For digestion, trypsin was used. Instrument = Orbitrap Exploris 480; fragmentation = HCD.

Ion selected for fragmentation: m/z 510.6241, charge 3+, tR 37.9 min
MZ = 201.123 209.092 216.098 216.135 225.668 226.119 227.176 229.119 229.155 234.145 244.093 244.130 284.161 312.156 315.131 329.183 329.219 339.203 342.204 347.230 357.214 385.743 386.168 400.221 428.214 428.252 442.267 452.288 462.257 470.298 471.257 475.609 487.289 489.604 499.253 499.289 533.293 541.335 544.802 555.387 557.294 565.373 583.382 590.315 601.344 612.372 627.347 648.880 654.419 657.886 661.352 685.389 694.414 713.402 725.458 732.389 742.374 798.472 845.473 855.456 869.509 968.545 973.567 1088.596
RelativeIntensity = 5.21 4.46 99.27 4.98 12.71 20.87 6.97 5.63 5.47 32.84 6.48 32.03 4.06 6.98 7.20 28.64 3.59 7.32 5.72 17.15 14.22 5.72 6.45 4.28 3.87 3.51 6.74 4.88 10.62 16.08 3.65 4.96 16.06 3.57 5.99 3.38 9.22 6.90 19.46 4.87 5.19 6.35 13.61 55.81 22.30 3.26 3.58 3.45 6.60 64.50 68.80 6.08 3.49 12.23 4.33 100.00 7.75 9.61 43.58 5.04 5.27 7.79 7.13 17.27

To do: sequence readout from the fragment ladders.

With a charge of 3+, the precursor at m/z 510.6241 amounts to 1528.850 Da as a neutral molecule.

y ladder from the C-terminus, baseline water + proton = 19.018:
y2 234.145: +215.127 = tentatively K + S, order unknown
y3 347.230: +113.085 = L/I
y4 462.257: +115.027 = D
y5 533.293: +71.036 = A
y6 590.315: +57.022 = G
y7 661.352: +71.037 = A
y8 732.389: +71.037 = A
y9 845.473: +113.084 = L/I
y10 973.567: +128.094 = K
y11 1088.596: +115.029 = D
Step from the last y ion to MH+: 441.26 = a gap of unknown composition

From the N-terminus, the b series, with one proton (1.007) as its origin:
b2 216.098: +215.091 = tentatively N + T, or Q + S, order unknown
b3 329.183: +113.085 = L/I
b4 442.267: +113.084 = L/I
b5 557.294: +115.027 = D
b6 685.389: +128.095 = K
b7 798.472: +113.083 = L/I
b8 869.509: +71.037 = A

Putting the steps together: [215.091 Da]LLDKLAAGADL[215.127 Da]. This is not a full sequence. Mass does not tell L from I, so L stands for either.

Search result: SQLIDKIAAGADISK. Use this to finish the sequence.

Gap 215.091 -> SQ (215.091)
Gap 215.127 -> SK (215.127)
Total: 1528.846 Da calculated, 1528.850 Da from the precursor.

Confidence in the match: confident
Interpreted peaks: y(2) 234.145, y(3) 347.230, y(4) 462.257, y(5) 533.293, y(6) 590.315, y(7) 661.352, y(8) 732.389, y(9) 845.473, y(10) 973.567, y(10)++ 487.289, y(11) 1088.596, y(11)++ 544.802, y(12)++ 601.344, y(13)++ 657.886, b(2) 216.098, b(3) 329.183, b(4) 442.267, b(5) 557.294, b(6) 685.389, b(7) 798.472, b(8) 869.509, b(10)++ 499.289, y(2)-H2O 216.135, y(3)-H2O 329.219, y(13)-H2O++ 648.880, y(14)-NH3++ 713.402, b(3)-NH3 312.156, IS internal 201.123, LI internal 227.176, ID internal 229.119, GAD internal 244.093, DK internal 244.130, AGAD internal 315.131, LID internal 342.204, IDK internal 357.214, DKIA internal 428.252, LIDK internal 470.298